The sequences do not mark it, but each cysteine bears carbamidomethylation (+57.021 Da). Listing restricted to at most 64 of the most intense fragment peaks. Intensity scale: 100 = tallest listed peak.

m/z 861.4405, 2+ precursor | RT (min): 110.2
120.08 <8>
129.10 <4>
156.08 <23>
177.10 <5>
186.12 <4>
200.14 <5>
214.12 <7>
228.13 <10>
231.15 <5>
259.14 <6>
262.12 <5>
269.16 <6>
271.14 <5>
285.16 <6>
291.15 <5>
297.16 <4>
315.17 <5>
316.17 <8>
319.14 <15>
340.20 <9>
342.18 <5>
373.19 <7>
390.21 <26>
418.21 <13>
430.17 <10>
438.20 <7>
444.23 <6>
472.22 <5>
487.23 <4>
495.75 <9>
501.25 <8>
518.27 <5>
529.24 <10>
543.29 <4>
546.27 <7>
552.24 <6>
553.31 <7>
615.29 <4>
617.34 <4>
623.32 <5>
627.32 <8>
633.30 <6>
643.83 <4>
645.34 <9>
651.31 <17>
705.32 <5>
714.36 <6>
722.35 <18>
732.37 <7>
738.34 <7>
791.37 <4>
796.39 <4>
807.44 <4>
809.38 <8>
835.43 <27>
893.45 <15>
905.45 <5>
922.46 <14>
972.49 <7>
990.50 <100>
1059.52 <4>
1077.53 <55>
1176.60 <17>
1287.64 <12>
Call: GFGGVQVSPPNENVAIH [99%]
Mods: none
Elemental formula: C76H116N22O24
Theoretical neutral mass: 1720.8533 Da
Precursor error: +7.6 ppm
Explained peaks:
mz,ion
156.08,y1
269.16,y2
340.20,y3
553.31,y5
796.39,y7
893.45,y8
990.50,y9
495.75,y9(2+)
1077.53,y10
1176.60,y11
262.12,b3
319.14,b4
418.21,b5
546.27,b6
645.34,b7
732.37,b8
972.49,y9-H2O
1059.52,y10-H2O
1287.64,y12-NH3
643.83,y12-H2O(2+)
529.24,b6-NH3
627.32,b7-H2O
714.36,b8-H2O
177.10,a2
291.15,a4
390.21,a5
518.27,a6
617.34,a7
186.12,internal NV-CO
200.14,internal VQ-CO
214.12,internal NV
228.13,internal VQ
285.16,internal GVQ
297.16,internal QVS-H2O
315.17,internal QVS
342.18,internal GGVQ
438.20,internal PPNE
552.24,internal PPNEN
651.31,internal PPNENV
120.08,immonium F

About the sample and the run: Sample: Homo sapiens. Saliva lysed in guanidine/TCEP/chloroacetamide, heated, sonicated, digested with LysC and trypsin, C18 Sep-Pak desalted; 2 h nano-LC on 50 cm C18 column, Q Exactive HF, positive mode, top12 DDA HCD. Fragmentation technique: HCD.